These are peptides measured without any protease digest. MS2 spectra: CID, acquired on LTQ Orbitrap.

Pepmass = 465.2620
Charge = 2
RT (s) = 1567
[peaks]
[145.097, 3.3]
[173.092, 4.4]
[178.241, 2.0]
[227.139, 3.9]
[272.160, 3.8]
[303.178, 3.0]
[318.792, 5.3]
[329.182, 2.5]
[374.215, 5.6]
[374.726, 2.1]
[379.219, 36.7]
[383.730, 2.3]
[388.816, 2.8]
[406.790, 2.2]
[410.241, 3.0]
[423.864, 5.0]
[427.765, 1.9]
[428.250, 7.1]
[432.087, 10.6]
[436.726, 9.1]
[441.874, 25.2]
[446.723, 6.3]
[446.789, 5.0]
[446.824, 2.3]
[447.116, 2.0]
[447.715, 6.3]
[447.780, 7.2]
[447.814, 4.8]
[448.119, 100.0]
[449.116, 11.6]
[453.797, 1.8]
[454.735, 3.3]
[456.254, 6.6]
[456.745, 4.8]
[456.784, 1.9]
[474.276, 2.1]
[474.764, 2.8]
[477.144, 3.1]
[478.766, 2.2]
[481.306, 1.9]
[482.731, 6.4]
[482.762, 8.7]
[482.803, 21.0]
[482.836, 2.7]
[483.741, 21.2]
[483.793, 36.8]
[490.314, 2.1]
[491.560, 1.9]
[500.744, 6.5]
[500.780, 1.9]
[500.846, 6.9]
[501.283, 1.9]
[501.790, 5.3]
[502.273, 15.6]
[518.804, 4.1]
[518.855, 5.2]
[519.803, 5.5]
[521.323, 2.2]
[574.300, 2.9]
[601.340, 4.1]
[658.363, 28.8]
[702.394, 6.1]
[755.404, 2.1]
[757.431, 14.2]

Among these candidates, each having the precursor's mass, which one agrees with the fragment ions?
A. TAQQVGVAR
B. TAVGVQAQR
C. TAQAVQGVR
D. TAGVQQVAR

B

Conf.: very high
What each peak is: a2 at 145.097; b2 at 173.092; b3 at 272.160; y2 at 303.178; b4 at 329.182; y3 at 374.215; y7²⁺ at 379.219; b5-H2O at 410.241; b5 at 428.250; parent-H2O²⁺ at 456.254; parent-NH3²⁺ at 456.745; y4 at 502.273; y5 at 601.340; y6 at 658.363; b8 at 755.404; y7 at 757.431